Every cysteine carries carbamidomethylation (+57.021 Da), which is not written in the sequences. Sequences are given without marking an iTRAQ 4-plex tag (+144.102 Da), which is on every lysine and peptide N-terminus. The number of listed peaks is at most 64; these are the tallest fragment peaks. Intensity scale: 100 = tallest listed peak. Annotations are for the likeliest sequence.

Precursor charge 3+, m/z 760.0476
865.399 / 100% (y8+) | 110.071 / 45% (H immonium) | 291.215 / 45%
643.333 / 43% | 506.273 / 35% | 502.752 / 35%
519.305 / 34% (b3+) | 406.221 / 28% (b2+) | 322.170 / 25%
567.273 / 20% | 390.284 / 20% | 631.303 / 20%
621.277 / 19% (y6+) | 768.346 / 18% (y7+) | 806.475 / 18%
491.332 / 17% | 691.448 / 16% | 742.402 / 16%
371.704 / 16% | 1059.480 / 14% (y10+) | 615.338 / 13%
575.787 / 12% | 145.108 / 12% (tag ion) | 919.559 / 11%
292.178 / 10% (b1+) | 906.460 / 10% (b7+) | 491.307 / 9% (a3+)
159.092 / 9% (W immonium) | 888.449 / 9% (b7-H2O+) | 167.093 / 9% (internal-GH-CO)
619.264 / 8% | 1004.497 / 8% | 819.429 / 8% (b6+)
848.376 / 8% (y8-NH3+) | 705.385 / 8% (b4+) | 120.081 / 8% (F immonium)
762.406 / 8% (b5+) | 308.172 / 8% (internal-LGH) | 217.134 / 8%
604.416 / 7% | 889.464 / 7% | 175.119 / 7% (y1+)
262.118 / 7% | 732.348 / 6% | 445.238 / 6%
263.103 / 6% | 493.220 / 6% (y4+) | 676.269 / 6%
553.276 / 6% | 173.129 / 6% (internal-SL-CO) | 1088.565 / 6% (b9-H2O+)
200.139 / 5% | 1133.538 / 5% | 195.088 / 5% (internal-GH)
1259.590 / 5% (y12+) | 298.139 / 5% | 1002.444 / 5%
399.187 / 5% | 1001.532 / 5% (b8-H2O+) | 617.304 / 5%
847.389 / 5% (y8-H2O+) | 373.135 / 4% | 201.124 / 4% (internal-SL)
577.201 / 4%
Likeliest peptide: FNIWGGSLSLGHPFGATGCR
Estimated confidence: 0.99
PTMs: only the fixed ones
Precursor mass error: -1.1 ppm
Bond coverage: 14 of 19
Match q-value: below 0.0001
Taxon: Mus musculus
Precursor neutral mass: 2277.121 Da

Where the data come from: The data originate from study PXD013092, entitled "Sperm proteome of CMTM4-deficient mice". The sample was sourced from Mus musculus. Sample conditions: material: sperm; itraq mix: Cmtm4 knockout and wild type. The sample was digested using trypsin. The mass spectrometer was Q Exactive.